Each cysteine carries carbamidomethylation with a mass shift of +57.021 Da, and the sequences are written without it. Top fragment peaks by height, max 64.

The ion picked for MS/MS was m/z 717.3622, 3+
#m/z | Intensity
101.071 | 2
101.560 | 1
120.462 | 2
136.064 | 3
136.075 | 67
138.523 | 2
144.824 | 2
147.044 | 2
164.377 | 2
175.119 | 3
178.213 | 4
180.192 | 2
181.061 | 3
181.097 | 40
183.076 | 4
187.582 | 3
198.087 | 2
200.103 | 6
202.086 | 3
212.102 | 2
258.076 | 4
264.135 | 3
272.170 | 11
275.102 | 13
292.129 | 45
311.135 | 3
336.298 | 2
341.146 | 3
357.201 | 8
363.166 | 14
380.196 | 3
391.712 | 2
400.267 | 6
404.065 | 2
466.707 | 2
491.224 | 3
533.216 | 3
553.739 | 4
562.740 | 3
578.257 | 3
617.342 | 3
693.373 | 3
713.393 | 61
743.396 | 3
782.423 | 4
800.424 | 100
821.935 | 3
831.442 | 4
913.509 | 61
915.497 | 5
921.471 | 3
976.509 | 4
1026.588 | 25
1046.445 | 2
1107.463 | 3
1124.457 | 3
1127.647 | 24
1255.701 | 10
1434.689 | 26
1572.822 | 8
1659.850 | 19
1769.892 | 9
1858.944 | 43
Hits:
1. YQAQSSTEQTLLSPSEKPR - near certain, 99%
Modified residues: none | Formula: C91H148N26O34 | Calculated monoisotopic mass: 2149.0651 Da | Explained intensity: 77% | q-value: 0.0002 | Precursor neutral mass: 2149.065 Da | Order taken from the database: Y1-Q2, T7-E8, P14-E16
Peak assignments: 175.119 y1+, 272.170 y2+, 400.267 y3+, 713.393 y6+, 357.201 y6++, 800.424 y7+, 913.509 y8+, 1026.588 y9+, 1127.647 y10+, 1255.701 y11+, 743.396 y13++, 1572.822 y14+, 1659.850 y15+, 1858.944 y17+, 292.129 b2+, 363.166 b3+, 491.224 b4+, 578.257 b5+, 391.712 y7-H2O++, 1769.892 y16-H2O+, 921.471 y17-NH3++, 275.102 b2-NH3+, 1107.463 b10-NH3+, 264.135 a2+, 200.103 QA internal, 101.071 Imm-Q, 136.075 Imm-Y

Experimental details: Proteins were digested with trypsin. Analysis was carried out on Orbitrap Fusion Lumos.